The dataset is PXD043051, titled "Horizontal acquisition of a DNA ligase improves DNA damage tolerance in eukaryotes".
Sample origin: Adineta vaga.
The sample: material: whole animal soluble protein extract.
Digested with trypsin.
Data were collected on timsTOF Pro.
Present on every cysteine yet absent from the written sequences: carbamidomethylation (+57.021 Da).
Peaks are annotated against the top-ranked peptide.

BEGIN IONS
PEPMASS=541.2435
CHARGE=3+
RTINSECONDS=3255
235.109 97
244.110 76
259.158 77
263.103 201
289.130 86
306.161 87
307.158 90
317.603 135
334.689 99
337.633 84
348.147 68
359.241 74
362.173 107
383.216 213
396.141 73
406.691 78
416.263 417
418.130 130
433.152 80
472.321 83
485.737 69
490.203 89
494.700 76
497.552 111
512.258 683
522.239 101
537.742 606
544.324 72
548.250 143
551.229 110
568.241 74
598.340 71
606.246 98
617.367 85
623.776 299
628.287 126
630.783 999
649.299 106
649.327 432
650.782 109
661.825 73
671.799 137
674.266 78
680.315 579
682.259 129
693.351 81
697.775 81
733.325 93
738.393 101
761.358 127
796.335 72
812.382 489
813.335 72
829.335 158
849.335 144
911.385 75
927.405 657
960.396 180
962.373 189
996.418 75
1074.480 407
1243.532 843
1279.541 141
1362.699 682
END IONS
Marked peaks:
383.216,y3 +HAR
512.258,y4 +E
649.327,y5 +H
812.382,y6 +Y
406.691,y6++
927.405,y7 +D
1074.480,y8 +F
537.742,y8++
630.783,y9++ +W
680.315,y10++ +V
263.103,b2 +DF
362.173,b3 +V
548.250,b4 +W
1243.532,y9-NH3
671.799,y10-NH3++
235.109,a2
Sequences that fit: {"DFVWFDYHEHAR": "99%"}
Formula: C77H96N20O20; Calculated mass: 1620.7110 Da; Precursor error: -1.4 ppm; Explained intensity: 53%; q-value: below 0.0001; Neutral mass: 1620.709 Da; Residues the ladder does not order: D1-F2, H10-R12